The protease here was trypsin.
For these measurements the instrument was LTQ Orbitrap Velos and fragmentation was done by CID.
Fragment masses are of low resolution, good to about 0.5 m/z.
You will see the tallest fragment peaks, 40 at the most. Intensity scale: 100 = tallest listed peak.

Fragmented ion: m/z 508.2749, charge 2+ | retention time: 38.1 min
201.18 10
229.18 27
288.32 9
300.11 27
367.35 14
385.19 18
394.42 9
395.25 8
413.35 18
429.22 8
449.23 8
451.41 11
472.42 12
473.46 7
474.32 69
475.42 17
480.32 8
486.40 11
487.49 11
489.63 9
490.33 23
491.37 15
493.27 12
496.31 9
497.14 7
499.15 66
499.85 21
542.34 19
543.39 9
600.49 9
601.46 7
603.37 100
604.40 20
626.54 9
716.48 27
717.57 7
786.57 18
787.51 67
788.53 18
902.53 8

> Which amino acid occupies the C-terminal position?
That is arginine (R).

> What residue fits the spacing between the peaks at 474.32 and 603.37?
Observed 129.05, residue mass 129.04, matched to glutamate (E).

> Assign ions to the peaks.
a_2 (201.18); b_2 (229.18); y_2 (288.32); b_3 (300.11); y_7++ (394.42); b_4 (413.35); y_4 (474.32); y_4 isotope (475.42); p-H2O++ (499.15); b_5 (542.34); b_5 isotope (543.39); y_5 (603.37); y_5 isotope (604.40); y_6 (716.48); y_6 isotope (717.57); y_7 (787.51); y_7 isotope (788.53); y_8 (902.53)

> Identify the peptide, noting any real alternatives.
LDALEGEIR
Est. probability: 0.99
Could also be: nothing close

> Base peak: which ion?
m/z 603.37: y_5, the last 5 residues (EGEIR), charge 1+.

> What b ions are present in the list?
b2, b3, b4 and b5.

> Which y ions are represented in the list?
y2, y4, y5, y6, y7 and y8.

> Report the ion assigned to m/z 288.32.
m/z 288.32 is due to y_2, that is, the last 2 residues (IR), charge 1+.